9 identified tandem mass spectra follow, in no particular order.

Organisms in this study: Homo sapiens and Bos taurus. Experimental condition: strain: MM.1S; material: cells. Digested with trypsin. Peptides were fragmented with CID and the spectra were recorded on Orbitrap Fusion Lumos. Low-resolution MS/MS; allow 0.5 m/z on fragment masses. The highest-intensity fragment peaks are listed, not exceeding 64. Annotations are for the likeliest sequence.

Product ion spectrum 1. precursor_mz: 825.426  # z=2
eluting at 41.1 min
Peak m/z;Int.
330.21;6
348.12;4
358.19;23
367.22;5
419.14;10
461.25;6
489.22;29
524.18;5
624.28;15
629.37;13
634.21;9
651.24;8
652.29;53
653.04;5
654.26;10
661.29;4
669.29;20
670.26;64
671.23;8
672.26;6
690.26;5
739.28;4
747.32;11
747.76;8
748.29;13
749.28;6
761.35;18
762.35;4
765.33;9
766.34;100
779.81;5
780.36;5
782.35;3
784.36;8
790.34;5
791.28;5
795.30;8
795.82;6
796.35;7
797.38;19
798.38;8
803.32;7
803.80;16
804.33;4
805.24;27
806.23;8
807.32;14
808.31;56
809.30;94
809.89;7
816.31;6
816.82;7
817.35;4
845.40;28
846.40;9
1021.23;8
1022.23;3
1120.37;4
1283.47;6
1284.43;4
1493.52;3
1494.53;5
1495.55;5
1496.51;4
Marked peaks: 629.37 is y3 | 845.40 is y5 | 1120.37 is y7 | 1283.47 is y8 | 367.22 is b1 | 690.26 is b3 | 805.24 is b4 | 1021.23 is b6 | 816.31 is precursor-H2O++ | 806.23 is b4 isotope | 846.40 is y5 isotope | 1022.23 is b6 isotope | 1284.43 is y8 isotope
Rank 1: [TMT6plex]-HYC[Carbamidomethyl]DSEK[TMT6plex]PR - high
Monoisotopic mass: 1648.8397 Da | Backbone bonds with an ion: 5 of 8

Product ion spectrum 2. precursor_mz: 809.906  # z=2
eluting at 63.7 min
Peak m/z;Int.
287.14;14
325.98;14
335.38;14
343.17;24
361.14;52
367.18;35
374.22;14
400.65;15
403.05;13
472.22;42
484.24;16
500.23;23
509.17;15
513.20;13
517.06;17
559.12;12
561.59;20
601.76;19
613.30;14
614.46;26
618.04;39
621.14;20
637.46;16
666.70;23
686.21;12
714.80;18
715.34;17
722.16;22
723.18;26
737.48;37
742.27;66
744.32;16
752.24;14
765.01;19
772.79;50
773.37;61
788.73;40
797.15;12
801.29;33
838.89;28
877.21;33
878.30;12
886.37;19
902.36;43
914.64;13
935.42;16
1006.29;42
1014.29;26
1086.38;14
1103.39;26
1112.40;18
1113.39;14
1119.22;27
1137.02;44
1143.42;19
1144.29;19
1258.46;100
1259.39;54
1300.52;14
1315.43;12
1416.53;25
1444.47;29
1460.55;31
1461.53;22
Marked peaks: 361.14 is y3 | 877.21 is y7 | 1006.29 is y8 | 1119.22 is y9 | 666.70 is y11++ | 287.14 is b1 | 500.23 is b3 | 613.30 is b4 | 742.27 is b5 | 902.36 is b6 | 1143.42 is b8 | 1258.46 is b9 | 1444.47 is b11 | 472.22 is a3 | 1416.53 is a11 | 1315.43 is b10 or y11-NH3 | 878.30 is y7 isotope | 1259.39 is b9 isotope
Rank 1: [TMT6plex]-GNVLEC[Carbamidomethyl]LQDGER - very high
Monoisotopic mass: 1617.7984 Da | Backbone bonds with an ion: 8 of 11 | From protein: Alpha-fetoprotein (AFP, Q3SZ57)

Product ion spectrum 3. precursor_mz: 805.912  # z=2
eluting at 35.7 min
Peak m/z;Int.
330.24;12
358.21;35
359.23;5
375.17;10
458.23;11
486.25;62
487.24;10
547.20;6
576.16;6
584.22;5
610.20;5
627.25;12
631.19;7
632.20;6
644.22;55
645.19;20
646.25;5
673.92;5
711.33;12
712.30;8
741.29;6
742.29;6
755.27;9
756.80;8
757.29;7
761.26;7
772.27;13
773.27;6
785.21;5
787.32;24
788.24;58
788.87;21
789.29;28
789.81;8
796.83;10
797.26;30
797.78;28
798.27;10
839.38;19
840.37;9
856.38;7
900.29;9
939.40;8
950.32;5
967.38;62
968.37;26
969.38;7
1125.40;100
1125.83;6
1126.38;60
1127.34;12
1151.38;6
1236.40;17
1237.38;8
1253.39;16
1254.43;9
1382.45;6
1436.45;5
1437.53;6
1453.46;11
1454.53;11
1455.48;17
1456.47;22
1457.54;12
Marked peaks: 547.20 is y5 | 644.22 is y6 | 772.27 is y7 | 900.29 is y8 | 1125.40 is y10 | 1253.39 is y11 | 358.21 is b1 | 486.25 is b2 | 711.33 is b4 | 839.38 is b5 | 967.38 is b6 | 1151.38 is b8 | 755.27 is y7-NH3 | 1236.40 is y11-NH3 | 950.32 is b6-NH3 | 330.24 is a1 | 458.23 is a2 | 939.40 is a6 | 627.25 is y6-NH3 or y11++ | 797.26 is precursor-H2O++ | 797.78 is precursor-NH3++ | 359.23 is b1 isotope | 487.24 is b2 isotope | 645.19 is y6 isotope | 773.27 is y7 isotope | 840.37 is b5 isotope | 968.37 is b6 isotope | 1237.38 is y11-NH3 isotope | 1254.43 is y11 isotope
Rank 1: [TMT6plex]-QQPQQQPSGNNR - very high
Monoisotopic mass: 1609.8124 Da | Backbone bonds with an ion: 7 of 11 | From protein: Nucleoporin NUP42 (NUP42, O15504)

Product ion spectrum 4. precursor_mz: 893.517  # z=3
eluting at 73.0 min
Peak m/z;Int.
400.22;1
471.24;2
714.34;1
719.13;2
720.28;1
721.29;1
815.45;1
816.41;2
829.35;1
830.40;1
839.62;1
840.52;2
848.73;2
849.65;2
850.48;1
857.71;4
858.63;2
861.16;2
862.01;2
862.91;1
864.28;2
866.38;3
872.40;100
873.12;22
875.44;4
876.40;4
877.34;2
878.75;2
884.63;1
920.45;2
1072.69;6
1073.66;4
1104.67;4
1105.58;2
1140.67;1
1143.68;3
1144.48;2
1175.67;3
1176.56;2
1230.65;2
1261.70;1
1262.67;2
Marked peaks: 1104.67 is y22++ | 471.24 is b3
Rank 1: [TMT6plex]-VAAPVGPVGPTPTVLPM[Oxidation]GAPVPRPR - high
Monoisotopic mass: 2677.5305 Da | Backbone bonds with an ion: 1 of 24 | From protein: Splicing factor 3B subunit 2 (SF3B2, Q13435)

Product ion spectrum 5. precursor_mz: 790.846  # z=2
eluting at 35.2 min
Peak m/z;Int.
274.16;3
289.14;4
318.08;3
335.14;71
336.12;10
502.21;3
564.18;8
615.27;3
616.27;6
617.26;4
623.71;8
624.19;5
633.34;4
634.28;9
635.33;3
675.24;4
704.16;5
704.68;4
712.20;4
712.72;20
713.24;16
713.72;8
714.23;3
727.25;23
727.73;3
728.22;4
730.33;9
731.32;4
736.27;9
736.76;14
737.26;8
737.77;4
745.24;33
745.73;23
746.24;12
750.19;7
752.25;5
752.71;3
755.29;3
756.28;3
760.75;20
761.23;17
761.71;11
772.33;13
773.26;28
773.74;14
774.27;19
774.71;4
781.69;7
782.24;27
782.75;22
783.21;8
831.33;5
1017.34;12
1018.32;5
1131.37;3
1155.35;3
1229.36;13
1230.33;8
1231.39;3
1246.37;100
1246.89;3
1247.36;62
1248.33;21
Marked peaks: 335.14 is y2 | 564.18 is y4 | 750.19 is y6 | 831.33 is b5 | 1017.34 is b7 | 1131.37 is b8 | 1246.37 is b9 | 623.71 is b9++ | 318.08 is y2-NH3 | 1229.36 is b9-NH3 | 1018.32 is b7 isotope | 1230.33 is b9-NH3 isotope
Rank 1: [TMT6plex]-GNC[Carbamidomethyl]NRGENDC[Carbamidomethyl]R - very high
Monoisotopic mass: 1579.6783 Da | Backbone bonds with an ion: 4 of 10

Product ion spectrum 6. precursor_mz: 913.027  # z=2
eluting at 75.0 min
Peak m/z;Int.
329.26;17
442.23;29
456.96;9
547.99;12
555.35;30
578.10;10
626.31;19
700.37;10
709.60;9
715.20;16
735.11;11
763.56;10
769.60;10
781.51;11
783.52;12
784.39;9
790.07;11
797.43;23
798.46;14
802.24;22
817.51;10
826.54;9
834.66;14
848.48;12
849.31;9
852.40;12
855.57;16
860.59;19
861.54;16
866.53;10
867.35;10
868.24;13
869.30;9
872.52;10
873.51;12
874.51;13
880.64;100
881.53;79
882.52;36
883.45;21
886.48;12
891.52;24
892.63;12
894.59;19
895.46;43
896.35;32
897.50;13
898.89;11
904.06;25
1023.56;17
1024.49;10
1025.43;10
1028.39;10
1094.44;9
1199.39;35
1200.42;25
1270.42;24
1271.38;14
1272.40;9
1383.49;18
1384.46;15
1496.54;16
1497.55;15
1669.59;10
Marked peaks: 578.10 is y5 | 715.20 is y6 | 802.24 is y7 | 1028.39 is y9 | 1199.39 is y11 | 1270.42 is y12 | 1383.49 is y13 | 1496.54 is y14 | 329.26 is b1 | 442.23 is b2 | 555.35 is b3 | 626.31 is b4 | 797.43 is b6 | 1023.56 is b8 | 904.06 is precursor-H2O++ | 798.46 is b6 isotope | 1024.49 is b8 isotope | 1200.42 is y11 isotope | 1271.38 is y12 isotope | 1384.46 is y13 isotope | 1497.55 is y14 isotope
Rank 1: [TMT6plex]-VILAGNLLSHSTQSR - very high
Monoisotopic mass: 1824.0420 Da | Backbone bonds with an ion: 8 of 14 | From protein: DNA polymerase delta subunit 2 (POLD2, P49005)

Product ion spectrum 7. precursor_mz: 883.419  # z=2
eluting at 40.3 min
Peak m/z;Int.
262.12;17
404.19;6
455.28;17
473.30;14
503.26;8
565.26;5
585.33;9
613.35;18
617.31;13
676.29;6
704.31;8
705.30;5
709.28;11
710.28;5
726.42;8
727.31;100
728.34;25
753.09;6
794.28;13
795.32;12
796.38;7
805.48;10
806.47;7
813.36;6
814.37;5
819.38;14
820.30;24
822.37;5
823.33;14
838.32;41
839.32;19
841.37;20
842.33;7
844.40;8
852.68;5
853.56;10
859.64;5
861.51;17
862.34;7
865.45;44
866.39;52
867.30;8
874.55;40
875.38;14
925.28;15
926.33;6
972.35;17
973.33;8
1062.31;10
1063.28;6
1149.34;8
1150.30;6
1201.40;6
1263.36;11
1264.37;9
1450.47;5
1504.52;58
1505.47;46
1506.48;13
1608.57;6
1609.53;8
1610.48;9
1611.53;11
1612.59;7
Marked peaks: 262.12 is y2 | 565.26 is y5 | 794.28 is y7 | 925.28 is y8 | 1062.31 is y9 | 1149.34 is y10 | 1263.36 is y11 | 404.19 is b2 | 503.26 is b3 | 617.31 is b4 | 704.31 is b5 | 841.37 is b6 | 972.35 is b7 | 1201.40 is b9 | 1504.52 is b12 | 823.33 is b6-H2O | 813.36 is a6 | 874.55 is precursor-H2O++ | 842.33 is b6 isotope | 926.33 is y8 isotope | 973.33 is b7 isotope | 1063.28 is y9 isotope | 1150.30 is y10 isotope | 1264.37 is y11 isotope | 1505.47 is b12 isotope
Rank 1: [TMT6plex]-SSVNSHMTQSTDSR - very high
Monoisotopic mass: 1764.8264 Da | Backbone bonds with an ion: 8 of 13 | From protein: CDKN2A-interacting protein (CDKN2AIP, Q9NXV6)

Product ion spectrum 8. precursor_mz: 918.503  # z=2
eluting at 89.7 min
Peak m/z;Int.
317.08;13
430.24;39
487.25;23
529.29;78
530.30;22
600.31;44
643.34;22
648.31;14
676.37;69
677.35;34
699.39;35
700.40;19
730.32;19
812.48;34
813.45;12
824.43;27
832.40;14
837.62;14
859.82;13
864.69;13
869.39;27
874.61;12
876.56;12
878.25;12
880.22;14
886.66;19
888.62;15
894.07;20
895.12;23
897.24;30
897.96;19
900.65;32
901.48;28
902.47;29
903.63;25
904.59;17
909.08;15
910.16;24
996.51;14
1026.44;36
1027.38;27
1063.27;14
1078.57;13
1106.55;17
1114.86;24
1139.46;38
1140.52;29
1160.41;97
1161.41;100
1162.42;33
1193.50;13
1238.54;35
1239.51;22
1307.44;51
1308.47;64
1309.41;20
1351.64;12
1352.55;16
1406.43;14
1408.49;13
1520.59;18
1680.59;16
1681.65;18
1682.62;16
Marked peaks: 643.34 is y7 | 730.32 is y8 | 1160.41 is y11 | 1307.44 is y12 | 317.08 is b1 | 430.24 is b2 | 529.29 is b3 | 676.37 is b4 | 1106.55 is b7 | 1193.50 is b8 | 648.31 is a4 | 1078.57 is a7 | 530.30 is b3 isotope | 677.35 is b4 isotope
Rank 1: [TMT6plex]-SLVFPWFSPGGSGLR - very high
Monoisotopic mass: 1834.9933 Da | Backbone bonds with an ion: 6 of 14 | From protein: Twinkle mtDNA helicase (TWNK, Q96RR1)

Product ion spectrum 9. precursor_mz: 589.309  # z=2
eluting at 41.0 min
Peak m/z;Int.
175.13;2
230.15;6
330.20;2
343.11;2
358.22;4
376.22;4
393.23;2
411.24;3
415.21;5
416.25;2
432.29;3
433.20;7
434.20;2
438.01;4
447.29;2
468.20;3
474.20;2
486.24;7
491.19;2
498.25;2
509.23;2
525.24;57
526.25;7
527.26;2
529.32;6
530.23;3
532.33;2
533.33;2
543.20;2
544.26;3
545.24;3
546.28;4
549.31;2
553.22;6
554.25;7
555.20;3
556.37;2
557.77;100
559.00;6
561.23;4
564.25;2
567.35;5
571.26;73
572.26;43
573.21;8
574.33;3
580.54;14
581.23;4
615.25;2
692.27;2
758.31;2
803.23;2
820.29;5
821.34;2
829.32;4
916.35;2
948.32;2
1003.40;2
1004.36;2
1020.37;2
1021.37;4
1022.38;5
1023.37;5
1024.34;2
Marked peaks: 692.27 is y7 | 820.29 is y8 | 358.22 is b1 | 486.24 is b2 | 758.31 is b5 | 829.32 is b6 | 916.35 is b7 | 1003.40 is b8 | 561.23 is y6-NH3 | 468.20 is b2-H2O | 330.20 is a1 | 580.54 is precursor-H2O++ | 821.34 is y8 isotope
Rank 1: [TMT6plex]-QQNGTASSR - very high
Monoisotopic mass: 1176.6050 Da | Backbone bonds with an ion: 6 of 8 | From protein: G-patch domain and KOW motifs-containing protein (GPKOW, Q92917)